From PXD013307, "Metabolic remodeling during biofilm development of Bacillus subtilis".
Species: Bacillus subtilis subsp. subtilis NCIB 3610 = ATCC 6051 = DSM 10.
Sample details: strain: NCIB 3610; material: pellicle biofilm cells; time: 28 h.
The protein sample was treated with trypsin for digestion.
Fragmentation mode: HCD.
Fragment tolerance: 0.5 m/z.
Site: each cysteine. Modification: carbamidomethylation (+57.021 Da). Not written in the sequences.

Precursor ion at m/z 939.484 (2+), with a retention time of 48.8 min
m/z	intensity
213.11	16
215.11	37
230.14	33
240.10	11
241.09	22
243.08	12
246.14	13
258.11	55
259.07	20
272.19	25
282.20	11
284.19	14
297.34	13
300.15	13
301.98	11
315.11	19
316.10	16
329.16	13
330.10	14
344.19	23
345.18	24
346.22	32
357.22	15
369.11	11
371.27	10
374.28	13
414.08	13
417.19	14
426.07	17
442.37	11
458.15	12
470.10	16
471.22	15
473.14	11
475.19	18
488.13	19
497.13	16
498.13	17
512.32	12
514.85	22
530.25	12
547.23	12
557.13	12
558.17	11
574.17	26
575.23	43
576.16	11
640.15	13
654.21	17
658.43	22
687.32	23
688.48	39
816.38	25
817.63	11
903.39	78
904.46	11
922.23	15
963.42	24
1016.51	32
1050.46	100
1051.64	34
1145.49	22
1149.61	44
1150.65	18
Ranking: {"WASSTLSEISQLSNQVK": "99%"}
Chemical formula: C81H132N22O29
Theoretical neutral mass: 1876.9531 Da
Matched intensity: 35%
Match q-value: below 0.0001
Protein: Uncharacterized protein YtlQ (ytlQ, O34471)
Organism: Bacillus subtilis
Neutral mass: 1876.953 Da
Explained peaks: 246.14 -> y(2), 374.28 -> y(3), 488.13 -> y(4), 575.23 -> y(5), 688.48 -> y(6), 816.38 -> y(7), 903.39 -> y(8), 1016.51 -> y(9), 1145.49 -> y(10), 258.11 -> b(2), 345.18 -> b(3), 357.22 -> y(3)-NH3, 557.13 -> y(5)-H2O, 240.10 -> b(2)-H2O, 414.08 -> b(4)-H2O, 230.14 -> a(2), 576.16 -> y(5) 13C, 904.46 -> y(8) 13C